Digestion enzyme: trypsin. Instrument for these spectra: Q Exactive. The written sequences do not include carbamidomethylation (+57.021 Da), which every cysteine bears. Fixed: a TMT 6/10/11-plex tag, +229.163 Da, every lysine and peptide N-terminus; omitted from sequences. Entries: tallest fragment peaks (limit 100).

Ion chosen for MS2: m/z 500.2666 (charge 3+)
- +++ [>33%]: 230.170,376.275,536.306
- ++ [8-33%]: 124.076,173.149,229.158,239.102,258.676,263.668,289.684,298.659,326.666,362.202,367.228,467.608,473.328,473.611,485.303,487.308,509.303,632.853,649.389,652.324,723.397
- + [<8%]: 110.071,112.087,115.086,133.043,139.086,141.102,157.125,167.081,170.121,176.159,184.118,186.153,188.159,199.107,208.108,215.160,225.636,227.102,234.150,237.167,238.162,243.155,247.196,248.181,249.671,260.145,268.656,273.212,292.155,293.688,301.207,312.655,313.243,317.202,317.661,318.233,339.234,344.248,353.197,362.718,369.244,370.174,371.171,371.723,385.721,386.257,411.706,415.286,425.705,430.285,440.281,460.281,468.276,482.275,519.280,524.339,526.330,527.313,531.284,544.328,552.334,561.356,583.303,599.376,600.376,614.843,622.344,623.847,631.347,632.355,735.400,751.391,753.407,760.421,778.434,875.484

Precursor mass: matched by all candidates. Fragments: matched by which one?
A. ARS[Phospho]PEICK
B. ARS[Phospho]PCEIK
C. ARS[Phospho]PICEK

Chosen: A (ARS[Phospho]PEICK). Per candidate, the matched b and y ions number 10 for A, 6 for B and 6 for C.

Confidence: high, 99%
Peak labels: 376.275: y1; 536.306: y2; 268.656: y2^2; 649.389: y3; 778.434: y4; 875.484: y5; 301.207: b1; 229.158: b2^2; 312.655: b3^2; 425.705: b5^2; 519.280: y2-NH3; 260.145: y2-NH3^2; 760.421: y4-H2O; 440.281: b2-NH3; 526.330: b3-H3PO4; 263.668: b3-H3PO4^2; 273.212: a1; 467.608: parent-H3PO4^3; 112.087: R-NH3 immonium; 133.043: C(cam) immonium; 230.170: cleaved tag